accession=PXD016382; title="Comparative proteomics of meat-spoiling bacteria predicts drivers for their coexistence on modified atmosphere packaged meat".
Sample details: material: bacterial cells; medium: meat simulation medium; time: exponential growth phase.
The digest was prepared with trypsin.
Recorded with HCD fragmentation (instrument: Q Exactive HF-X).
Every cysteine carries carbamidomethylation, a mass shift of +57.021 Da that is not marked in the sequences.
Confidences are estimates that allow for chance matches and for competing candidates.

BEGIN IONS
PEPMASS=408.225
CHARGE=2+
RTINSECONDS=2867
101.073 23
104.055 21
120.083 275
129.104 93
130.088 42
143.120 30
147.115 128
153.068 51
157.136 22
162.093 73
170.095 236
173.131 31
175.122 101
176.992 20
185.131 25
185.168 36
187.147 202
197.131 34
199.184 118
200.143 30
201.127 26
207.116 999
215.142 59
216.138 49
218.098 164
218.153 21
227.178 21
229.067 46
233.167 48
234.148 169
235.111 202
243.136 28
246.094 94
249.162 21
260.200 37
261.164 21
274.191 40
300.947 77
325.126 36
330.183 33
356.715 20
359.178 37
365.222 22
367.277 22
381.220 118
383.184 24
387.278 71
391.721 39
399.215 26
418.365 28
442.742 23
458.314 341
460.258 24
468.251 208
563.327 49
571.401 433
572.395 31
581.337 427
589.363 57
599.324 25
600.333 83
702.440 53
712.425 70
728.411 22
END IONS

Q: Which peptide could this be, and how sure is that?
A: SFLSFSK, very strong, 99%

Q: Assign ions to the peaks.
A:
120.083  imm. F
129.104  y1-H2O
130.088  y1-NH3
147.115  y1
173.131  int(LS-CO)
201.127  int(LS)
207.116  a2
216.138  y2-H2O
233.167  int(FL-CO)
234.148  y2
235.111  b2
261.164  int(FL)
330.183  b3-H2O
381.220  y3
399.215  parent-H2O++
468.251  y4
563.327  y5-H2O
581.337  y5
728.411  y6